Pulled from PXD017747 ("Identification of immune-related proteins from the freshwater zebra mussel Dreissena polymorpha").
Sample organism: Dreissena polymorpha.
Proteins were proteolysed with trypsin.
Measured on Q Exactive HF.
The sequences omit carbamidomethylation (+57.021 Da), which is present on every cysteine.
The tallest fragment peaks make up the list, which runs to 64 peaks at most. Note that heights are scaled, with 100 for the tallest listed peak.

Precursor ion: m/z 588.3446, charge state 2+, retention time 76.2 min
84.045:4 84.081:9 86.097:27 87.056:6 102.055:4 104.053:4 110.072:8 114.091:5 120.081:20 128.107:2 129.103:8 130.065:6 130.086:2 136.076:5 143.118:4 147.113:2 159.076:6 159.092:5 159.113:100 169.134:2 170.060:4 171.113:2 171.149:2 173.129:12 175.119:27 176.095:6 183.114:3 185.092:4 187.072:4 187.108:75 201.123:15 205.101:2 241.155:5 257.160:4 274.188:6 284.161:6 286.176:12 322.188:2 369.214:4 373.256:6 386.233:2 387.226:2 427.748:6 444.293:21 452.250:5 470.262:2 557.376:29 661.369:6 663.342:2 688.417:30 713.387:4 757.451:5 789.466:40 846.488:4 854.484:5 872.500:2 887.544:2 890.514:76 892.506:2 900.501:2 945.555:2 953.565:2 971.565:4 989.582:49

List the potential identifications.
* SVVTTMLAVVR, probability 99%

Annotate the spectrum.
86.097 -> imm(L/I) | 104.053 -> imm(M) | 143.118 -> int(AV-CO) | 159.113 -> a2 | 171.113 -> int(AV) | 173.129 -> int(VT-CO) | 175.119 -> y1 | 183.114 -> int(VT-H2O) | 187.108 -> b2 | 201.123 -> int(VT) | 257.160 -> y2-NH3 | 274.188 -> y2 | 286.176 -> b3 | 369.214 -> b4-H2O | 373.256 -> y3 | 386.233 -> y7-H2O²⁺ | 387.226 -> b4 | 444.293 -> y4 | 470.262 -> b5-H2O | 557.376 -> y5 | 688.417 -> y6 | 789.466 -> y7 | 872.500 -> y8-H2O | 890.514 -> y8 | 971.565 -> y9-H2O | 989.582 -> y9

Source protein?
glucuronosyl-galactosyl-proteoglycan 4-alpha-N-acetylglucosaminyltransferase (DPMN_109027, A0A9D4KA07), residues 553 to 563 (shared; other genes: 1).